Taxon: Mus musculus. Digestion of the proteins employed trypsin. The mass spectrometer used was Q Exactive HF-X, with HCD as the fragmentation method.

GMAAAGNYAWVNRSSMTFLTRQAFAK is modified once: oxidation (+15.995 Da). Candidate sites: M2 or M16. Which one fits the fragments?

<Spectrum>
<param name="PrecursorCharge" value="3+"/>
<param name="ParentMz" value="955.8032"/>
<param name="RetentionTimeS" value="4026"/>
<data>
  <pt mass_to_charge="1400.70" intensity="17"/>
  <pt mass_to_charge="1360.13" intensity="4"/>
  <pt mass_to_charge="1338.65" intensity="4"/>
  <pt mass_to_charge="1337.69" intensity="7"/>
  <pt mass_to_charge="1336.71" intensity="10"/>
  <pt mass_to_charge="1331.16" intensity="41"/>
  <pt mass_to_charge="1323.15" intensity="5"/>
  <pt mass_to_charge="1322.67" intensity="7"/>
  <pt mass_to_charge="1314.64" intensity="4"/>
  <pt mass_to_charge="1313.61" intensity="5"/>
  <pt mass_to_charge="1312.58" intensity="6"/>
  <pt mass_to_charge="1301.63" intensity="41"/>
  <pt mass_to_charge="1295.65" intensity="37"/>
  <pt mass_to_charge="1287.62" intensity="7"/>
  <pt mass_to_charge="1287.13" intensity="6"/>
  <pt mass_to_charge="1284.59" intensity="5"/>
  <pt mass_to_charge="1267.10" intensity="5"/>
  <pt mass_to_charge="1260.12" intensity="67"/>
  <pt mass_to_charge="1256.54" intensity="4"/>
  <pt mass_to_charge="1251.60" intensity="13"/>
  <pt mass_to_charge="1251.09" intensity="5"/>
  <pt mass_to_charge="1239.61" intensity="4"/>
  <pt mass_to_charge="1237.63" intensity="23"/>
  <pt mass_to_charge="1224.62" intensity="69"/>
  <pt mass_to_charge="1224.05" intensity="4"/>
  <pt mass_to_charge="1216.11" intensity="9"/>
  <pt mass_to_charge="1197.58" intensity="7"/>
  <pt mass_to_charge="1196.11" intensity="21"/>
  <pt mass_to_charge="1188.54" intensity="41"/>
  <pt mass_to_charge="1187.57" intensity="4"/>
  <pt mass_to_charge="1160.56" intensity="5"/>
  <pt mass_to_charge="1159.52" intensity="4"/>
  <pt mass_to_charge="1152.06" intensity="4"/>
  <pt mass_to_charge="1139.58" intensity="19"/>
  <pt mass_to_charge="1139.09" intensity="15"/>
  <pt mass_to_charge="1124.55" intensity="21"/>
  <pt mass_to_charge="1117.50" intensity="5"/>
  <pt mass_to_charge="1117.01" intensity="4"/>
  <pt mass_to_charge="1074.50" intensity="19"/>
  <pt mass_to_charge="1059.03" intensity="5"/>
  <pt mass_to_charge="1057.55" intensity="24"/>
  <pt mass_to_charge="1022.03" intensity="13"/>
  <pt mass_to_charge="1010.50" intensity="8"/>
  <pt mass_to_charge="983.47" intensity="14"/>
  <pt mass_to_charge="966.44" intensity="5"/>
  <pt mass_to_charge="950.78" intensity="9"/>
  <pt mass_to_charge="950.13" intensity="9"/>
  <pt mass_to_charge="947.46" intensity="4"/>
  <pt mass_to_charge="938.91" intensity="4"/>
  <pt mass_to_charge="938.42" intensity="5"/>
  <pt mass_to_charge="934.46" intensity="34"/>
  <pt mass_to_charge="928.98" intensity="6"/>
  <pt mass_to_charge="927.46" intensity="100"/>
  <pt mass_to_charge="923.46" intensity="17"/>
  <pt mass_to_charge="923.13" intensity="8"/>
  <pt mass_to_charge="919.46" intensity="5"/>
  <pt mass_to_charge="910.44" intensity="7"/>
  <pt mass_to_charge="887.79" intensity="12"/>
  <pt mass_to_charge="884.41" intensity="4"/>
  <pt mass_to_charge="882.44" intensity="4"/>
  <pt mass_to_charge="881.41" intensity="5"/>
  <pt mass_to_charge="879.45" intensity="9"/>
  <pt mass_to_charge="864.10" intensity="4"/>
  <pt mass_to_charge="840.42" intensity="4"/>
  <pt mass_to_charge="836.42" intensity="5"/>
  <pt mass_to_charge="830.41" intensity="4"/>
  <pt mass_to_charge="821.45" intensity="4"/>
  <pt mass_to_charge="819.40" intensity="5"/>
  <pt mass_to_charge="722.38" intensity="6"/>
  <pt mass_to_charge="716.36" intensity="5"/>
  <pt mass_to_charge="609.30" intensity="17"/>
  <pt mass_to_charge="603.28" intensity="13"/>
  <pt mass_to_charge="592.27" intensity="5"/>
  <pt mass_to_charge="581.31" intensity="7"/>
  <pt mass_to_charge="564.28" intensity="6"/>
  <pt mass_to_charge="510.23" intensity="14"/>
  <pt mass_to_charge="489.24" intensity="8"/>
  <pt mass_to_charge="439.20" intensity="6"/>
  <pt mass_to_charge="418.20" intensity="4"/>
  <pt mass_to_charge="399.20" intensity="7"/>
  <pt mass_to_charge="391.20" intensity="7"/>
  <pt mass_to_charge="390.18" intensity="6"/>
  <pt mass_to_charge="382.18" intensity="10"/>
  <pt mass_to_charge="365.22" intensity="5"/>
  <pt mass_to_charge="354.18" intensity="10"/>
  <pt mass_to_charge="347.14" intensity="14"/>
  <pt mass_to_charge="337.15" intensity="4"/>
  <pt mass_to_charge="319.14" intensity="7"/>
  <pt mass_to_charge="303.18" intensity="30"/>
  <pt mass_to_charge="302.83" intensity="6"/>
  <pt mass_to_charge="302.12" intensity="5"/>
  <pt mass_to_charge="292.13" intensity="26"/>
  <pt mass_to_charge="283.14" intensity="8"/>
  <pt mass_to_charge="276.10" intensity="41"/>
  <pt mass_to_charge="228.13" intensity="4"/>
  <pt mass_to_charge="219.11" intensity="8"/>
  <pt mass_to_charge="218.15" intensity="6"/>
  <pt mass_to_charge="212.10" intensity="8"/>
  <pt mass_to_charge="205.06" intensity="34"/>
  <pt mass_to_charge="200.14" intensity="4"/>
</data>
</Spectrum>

M2 carries the modification: GM[+15.9949]AAAGNYAWVNRSSMTFLTRQAFAK. On the basis of b3 at 276.10, y21++ at 1224.62 and y22++ at 1260.12, the site that fits is M2, not M16.

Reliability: confident
Peak annotations: y2-H2O 200.14, b2 205.06, b3-CH4SO 212.10, y2 218.15, b3 276.10, b4-CH4SO 283.14, a4 319.14, b4 347.14, b5-CH4SO 354.18, y3 365.22, y7 821.45, y23+++ 864.10, y15++ 879.45, y24+++ 887.79, y16++ 928.98, parent-CH4SO+++ 934.46, parent-NH3+++ 950.13, b18++ 966.44, y17++ 1022.03, y18++ 1057.55, y19++ 1139.09, y20-NH3++ 1187.57, y20++ 1196.11, y21-NH3++ 1216.11, y21++ 1224.62, b23++ 1251.09, y22-NH3++ 1251.60, y22++ 1260.12, y23-NH3++ 1287.13, y23++ 1295.65, b13-CH4SO 1314.64, y24-NH3++ 1322.67, y24++ 1331.16, b25++ 1360.13